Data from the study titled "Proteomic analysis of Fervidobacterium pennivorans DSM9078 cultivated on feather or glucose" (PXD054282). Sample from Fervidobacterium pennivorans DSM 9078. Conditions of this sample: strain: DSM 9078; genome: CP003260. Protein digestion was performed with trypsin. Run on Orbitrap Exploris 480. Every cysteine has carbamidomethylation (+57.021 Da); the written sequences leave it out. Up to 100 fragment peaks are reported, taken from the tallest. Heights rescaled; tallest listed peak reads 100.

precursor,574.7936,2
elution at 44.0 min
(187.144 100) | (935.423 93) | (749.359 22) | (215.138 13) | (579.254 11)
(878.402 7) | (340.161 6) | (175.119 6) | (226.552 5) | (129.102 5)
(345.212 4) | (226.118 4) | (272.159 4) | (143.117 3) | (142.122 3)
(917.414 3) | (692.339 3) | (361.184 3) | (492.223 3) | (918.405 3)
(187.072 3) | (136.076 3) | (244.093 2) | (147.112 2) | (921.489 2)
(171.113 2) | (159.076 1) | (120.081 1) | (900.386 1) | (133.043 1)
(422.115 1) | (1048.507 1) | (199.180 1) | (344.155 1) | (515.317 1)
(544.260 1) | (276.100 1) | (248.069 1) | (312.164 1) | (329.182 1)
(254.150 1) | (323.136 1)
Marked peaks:
147.112  y1 +K
345.212  y3 +PT
515.317  y5 +GI
422.115  b3 +CNM[Oxidation]
129.102  y1-H2O
133.043  a1
Sequence: CNM[Oxidation]VIGIPTK, probability 0.75; or VLGDEKM[Oxidation]SPR with an M+1 precursor, probability 0.10; or anything else, probability 0.15
The fragments do not clearly separate these candidates.
Observed mass: 1147.573 Da
Probable second peptide in the scan: TIGEGLSMGER, 2+, precursor 575.28. Ions: y1 175.119, b2 215.138, b3 272.159, y3 361.184, y4 492.223, y5 579.254, y6 692.339, y7 749.359, y8 878.402, y9 935.423, y10 1048.507